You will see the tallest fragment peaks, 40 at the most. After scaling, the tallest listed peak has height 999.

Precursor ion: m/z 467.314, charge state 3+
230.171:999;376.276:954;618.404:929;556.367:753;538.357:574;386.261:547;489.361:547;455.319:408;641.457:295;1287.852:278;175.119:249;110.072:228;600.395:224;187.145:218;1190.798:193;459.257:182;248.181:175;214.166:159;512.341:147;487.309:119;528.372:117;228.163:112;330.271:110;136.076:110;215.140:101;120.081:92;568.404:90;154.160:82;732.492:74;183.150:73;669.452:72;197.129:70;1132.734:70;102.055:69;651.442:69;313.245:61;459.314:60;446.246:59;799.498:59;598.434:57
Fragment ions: y1 (376.276), y2 (489.361), y3 (618.404), b3 (568.404), b4 (669.452), y3-H2O (600.395), b4-H2O (651.442), a2 (183.150), a4 (641.457), PK(+229.16)T-H2O internal (538.357), PK(+229.16)T internal (556.367), imm. E (102.055), tag ion (230.171)
Sequence: IPK(+229.16)TIEIK(+229.16) (high)
Modified residues: a TMT 6/10/11-plex tag on K3 and a TMT 6/10/11-plex tag on K8
Share of listed intensity explained: 58%
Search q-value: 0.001
From protein: Septin-9 (SEPTIN9, Q9UHD8)
Location: 336-343
Species: Homo sapiens

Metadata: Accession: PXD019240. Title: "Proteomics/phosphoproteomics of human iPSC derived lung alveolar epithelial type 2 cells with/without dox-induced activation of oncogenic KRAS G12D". Species of origin: Homo sapiens. Experimental condition: strain: iPSC line with NKX2-1 GFP and SFTPC tdTomato reporters; material: iPSC-derived alveolar epithelial type 2 cells; genotype: doxycycline-inducible KRAS G12D in AAVS1; extract: whole proteome; tmt mix: doxycycline vs vehicle. Digestion: trypsin. Instrument of acquisition: Q Exactive HF-X. These are deconvoluted peaks, so an ion of higher charge, the precursor included, can appear at its 1+ m/z.